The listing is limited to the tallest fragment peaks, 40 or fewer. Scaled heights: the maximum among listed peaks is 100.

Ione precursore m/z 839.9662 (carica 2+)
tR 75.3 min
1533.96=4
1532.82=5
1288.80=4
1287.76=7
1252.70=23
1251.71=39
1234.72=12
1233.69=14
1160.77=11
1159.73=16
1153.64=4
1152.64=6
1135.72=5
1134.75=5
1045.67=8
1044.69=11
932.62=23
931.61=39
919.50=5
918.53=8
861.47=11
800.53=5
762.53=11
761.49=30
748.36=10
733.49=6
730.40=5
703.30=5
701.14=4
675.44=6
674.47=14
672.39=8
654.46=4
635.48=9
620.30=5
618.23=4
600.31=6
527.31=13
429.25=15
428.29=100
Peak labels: 428.29 y4+, 527.31 y5+ +V, 674.47 y6+ +F, 761.49 y7+ +S, 931.61 y9+ +LG, 1044.69 y10+ +L, 1159.73 y11+ +D, 1287.76 y12+ +Q, 701.14 y13++ +L, 748.36 b6+, 861.47 b7+ +L, 918.53 b8+ +G, 1152.64 b10+ +SF, 1251.71 b11+ +V, 1532.82 b14+ +PAL, 800.53 y8-H2O+, 618.23 b5-NH3+, 730.40 b6-H2O+, 1134.75 b10-H2O+, 1135.72 b10-NH3+, 1233.69 b11-H2O+, 635.48 b5+ or y12-H2O++, 429.25 y4+ 13C, 675.44 y6+ 13C, 762.53 y7+ 13C, 919.50 b8+ 13C, 932.62 y9+ 13C, 1045.67 y10+ 13C, 1153.64 b10+ 13C, 1160.77 y11+ 13C, 1234.72 b11-H2O+ 13C, 1252.70 b11+ 13C, 1288.80 y12+ 13C, 1533.96 b14+ 13C
Likeliest peptide: FMLQDLLGSFVPALK
Probability: 99%
Could also be: none close
PTMs: none; Calculated mass: 1677.9164 Da; Precursor mass error: +0.9 ppm; Intensity explained: 93%; Cleavages seen: 11 of 14; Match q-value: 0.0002; Neutral mass: 1677.918 Da; Order taken from the database: F1-M2, P12-L14

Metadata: Digestion enzyme: trypsin. Fragment tolerance: 0.5 m/z.